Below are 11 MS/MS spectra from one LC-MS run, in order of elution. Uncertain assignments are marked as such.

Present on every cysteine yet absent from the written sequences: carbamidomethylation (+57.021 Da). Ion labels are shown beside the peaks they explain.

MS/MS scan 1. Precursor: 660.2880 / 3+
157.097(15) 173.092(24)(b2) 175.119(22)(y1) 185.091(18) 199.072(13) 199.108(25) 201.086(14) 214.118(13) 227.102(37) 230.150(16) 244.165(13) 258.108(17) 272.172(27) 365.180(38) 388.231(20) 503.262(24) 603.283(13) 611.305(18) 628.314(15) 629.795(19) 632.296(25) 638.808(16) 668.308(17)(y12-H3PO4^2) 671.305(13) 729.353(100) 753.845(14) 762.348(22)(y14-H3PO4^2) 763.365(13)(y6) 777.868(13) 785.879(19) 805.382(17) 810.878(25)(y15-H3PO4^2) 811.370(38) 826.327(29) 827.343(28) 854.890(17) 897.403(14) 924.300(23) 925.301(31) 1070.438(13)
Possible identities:
1. TASPSTS[Phospho]SIDSTTDSRER picked at isotope +1 (20%)
2. TASPSTSS[Phospho]IDSTTDSRER picked at isotope +1 (20%)
3. TASPSTSSIDS[Phospho]TTDSRER picked at isotope +1 (15%)
4. TASPSTSSIDST[Phospho]TDSRER picked at isotope +1 (10%)
Positional isomers that this scan does not fully resolve.

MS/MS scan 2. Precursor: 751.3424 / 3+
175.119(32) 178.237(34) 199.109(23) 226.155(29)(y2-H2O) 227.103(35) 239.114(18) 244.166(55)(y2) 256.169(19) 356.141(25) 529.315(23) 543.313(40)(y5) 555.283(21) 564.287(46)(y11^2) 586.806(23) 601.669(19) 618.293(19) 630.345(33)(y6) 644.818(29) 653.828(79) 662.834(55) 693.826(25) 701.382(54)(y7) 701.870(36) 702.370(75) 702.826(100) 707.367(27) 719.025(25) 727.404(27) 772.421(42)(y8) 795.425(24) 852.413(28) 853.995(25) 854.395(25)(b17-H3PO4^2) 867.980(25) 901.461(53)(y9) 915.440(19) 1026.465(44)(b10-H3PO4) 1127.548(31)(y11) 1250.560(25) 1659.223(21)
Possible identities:
1. S[Phospho]SPKEEVASEPEEAASPTTPK picked at isotope +1 (50%)
2. SS[Phospho]PKEEVASEPEEAASPTTPK picked at isotope +1 (30%)
3. SSPKEEVAS[Phospho]EPEEAASPTTPK picked at isotope +1 (10%)
Positional isomers that this scan does not fully resolve.

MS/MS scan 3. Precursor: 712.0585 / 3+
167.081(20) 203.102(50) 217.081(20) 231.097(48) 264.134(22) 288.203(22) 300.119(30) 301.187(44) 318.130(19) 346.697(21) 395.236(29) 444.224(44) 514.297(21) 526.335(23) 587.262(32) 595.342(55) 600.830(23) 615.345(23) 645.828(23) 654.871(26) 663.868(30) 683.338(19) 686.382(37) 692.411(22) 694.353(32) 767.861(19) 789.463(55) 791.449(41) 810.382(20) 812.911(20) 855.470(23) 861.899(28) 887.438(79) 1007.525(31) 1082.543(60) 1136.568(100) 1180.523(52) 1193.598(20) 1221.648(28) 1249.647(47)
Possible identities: no reliable match

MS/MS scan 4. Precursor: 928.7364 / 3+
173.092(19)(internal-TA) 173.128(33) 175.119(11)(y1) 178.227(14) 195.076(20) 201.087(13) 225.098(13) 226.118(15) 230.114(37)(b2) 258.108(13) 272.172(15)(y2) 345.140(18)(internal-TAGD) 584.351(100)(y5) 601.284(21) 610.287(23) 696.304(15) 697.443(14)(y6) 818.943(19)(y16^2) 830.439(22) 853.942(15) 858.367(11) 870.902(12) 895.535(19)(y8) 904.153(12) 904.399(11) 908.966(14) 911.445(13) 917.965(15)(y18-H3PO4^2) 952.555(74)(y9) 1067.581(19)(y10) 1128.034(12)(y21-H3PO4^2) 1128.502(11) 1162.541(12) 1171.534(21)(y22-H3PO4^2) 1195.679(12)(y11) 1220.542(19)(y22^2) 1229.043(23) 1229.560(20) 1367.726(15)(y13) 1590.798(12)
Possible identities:
1. TQNSCMEES[Phospho]PTAGDKDGPTLPSKPR picked at isotope +1 (70%)
2. TQN[Deamidated]S[Phospho]CMEESPTAGDKDGPTLPSKPR (25%)

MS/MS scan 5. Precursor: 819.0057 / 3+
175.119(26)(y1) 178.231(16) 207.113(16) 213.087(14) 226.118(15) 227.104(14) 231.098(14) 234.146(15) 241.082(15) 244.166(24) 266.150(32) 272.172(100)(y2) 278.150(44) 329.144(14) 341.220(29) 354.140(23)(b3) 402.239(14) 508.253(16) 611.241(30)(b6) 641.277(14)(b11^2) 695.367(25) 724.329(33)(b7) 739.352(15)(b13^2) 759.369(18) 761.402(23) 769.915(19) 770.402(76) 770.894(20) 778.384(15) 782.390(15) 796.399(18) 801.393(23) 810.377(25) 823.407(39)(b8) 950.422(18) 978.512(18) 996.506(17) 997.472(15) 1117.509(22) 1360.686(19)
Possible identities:
1. TDHGAEIVYKS[Phospho]PVVS[Phospho]GDTS[Phospho]PR (45%)
2. TDHGAEIVYKS[Phospho]PVVSGDT[Phospho]S[Phospho]PR (10%)
3. TDHGAEIVY[Phospho]KSPVVS[Phospho]GDTS[Phospho]PR (10%)
4. TDHGAEIVY[Phospho]KS[Phospho]PVVSGDTS[Phospho]PR (5%)
Positional isomers that this scan does not fully resolve.

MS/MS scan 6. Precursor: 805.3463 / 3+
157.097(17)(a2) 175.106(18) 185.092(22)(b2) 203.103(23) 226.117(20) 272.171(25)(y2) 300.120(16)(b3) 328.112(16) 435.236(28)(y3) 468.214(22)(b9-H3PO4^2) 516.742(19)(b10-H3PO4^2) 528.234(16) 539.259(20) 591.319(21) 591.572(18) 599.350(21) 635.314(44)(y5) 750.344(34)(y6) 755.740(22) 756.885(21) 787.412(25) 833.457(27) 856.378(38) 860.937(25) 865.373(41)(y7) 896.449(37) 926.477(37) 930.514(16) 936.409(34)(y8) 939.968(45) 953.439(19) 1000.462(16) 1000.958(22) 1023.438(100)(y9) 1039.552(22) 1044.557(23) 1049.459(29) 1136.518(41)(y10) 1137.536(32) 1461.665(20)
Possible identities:
1. SPDPERSS[Phospho]PPM[Oxidation]LSADDAEYPR picked at isotope +1 (85%)
2. SPDPERS[Phospho]SPPM[Oxidation]LSADDAEYPR picked at isotope +1 (15%)
Positional isomers that this scan does not fully resolve.

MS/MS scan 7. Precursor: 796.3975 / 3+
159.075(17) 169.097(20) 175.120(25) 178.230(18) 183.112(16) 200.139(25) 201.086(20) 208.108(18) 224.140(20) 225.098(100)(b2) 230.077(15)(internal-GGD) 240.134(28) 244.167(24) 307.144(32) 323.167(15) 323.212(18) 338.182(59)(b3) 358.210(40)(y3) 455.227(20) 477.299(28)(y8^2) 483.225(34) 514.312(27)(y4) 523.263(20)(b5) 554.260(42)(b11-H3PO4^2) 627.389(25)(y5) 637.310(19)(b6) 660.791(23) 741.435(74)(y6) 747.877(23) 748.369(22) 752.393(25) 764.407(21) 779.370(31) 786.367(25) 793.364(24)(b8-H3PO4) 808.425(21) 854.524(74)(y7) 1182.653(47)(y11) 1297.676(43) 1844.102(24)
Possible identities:
1. SHLGQNS[Phospho]SSLNGGDVINLRPNK (30%)
2. SHLGQNSSS[Phospho]LNGGDVINLRPNK (30%)
3. SHLGQNSS[Phospho]SLNGGDVINLRPNK (30%)
Positional isomers that this scan does not fully resolve.

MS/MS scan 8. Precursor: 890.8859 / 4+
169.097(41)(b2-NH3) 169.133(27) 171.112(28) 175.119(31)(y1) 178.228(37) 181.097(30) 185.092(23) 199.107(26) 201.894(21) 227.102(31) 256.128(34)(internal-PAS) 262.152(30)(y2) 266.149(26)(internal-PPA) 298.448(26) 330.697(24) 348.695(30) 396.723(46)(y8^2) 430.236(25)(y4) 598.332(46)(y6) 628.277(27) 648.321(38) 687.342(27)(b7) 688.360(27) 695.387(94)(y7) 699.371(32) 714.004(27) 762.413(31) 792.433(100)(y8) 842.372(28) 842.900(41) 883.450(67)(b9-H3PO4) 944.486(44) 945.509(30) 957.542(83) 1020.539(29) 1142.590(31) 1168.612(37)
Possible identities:
1. KGTTPSDLT[Phospho]PDDS[Phospho]PLQSFPAS[Phospho]PTSTPPPAPASR (20%)
2. KGTTPSDLT[Phospho]PDDS[Phospho]PLQS[Phospho]FPASPTSTPPPAPASR (15%)
3. KGTTPSDLT[Phospho]PDDS[Phospho]PLQSFPASPTST[Phospho]PPPAPASR (10%)
4. KGTTPSDLT[Phospho]PDDS[Phospho]PLQSFPASPT[Phospho]STPPPAPASR (5%)
Positional isomers that this scan does not fully resolve.

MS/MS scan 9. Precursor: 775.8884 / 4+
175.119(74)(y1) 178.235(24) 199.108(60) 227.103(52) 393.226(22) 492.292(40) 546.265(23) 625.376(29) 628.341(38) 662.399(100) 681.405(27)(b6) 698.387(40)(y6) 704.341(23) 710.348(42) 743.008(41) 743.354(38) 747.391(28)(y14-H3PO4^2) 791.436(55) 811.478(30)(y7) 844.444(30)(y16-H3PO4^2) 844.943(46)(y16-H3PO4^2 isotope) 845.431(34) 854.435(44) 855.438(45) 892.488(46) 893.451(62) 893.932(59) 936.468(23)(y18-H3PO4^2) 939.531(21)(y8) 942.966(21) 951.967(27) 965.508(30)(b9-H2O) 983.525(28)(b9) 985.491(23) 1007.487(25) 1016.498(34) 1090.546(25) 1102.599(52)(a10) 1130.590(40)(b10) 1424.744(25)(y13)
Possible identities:
1. LRPQSVQSSFPSPPS[Phospho]PSSDVQLTTLAHR picked at isotope +1 (80%)

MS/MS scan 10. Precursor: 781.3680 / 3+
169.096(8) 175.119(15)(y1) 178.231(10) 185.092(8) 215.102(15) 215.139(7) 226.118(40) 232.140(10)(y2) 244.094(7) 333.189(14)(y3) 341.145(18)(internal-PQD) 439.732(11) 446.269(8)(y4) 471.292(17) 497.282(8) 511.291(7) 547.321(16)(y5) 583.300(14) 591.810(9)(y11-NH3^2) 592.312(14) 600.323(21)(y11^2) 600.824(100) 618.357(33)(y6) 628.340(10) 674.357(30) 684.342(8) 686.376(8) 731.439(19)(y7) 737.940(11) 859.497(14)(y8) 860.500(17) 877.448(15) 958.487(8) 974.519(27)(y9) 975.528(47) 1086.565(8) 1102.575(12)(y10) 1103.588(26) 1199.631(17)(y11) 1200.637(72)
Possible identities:
1. SQCT[Phospho]PKVDFPQDQLATLTGR (60%)
2. S[Phospho]QCTPKVDFPQDQLATLTGR (40%)
Positional isomers that this scan does not fully resolve.

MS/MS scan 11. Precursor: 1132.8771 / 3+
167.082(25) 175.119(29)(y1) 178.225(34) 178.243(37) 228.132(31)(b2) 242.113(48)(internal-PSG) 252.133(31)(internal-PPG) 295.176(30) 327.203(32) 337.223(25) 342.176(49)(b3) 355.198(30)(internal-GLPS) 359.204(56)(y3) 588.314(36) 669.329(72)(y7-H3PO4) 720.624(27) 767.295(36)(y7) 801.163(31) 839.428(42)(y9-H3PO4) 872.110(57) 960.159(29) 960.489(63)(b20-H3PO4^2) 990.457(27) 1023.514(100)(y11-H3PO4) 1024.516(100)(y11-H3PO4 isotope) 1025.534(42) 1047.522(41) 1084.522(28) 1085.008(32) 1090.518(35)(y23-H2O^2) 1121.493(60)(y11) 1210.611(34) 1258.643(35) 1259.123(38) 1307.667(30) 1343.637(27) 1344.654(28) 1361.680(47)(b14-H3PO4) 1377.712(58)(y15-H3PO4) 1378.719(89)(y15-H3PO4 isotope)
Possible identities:
1. LNNLS[Phospho]PASHLASSSPPPGLPSGLPSGLPSGS[Phospho]PSR picked at isotope +1 (35%)
2. LNNLSPASHLASSS[Phospho]PPPGLPSGLPSGLPSGS[Phospho]PSR picked at isotope +1 (15%)
3. LNNLSPASHLAS[Phospho]SSPPPGLPSGLPSGLPSGS[Phospho]PSR picked at isotope +1 (10%)
4. LNNLS[Phospho]PASHLASSSPPPGLPSGLPSGLPS[Phospho]GSPSR picked at isotope +1 (10%)
Positional isomers that this scan does not fully resolve.

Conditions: This one is from Mus musculus. Recorded for this sample: strain: C57; material: sensorimotor cortex homogenate; treatment: alpha-synuclein preformed fibrils; time: 3 months post-injection; extract: phosphopeptide enrichment (PolyMAC). The protein sample was treated with trypsin for digestion. Measured on Orbitrap Fusion Lumos (HCD).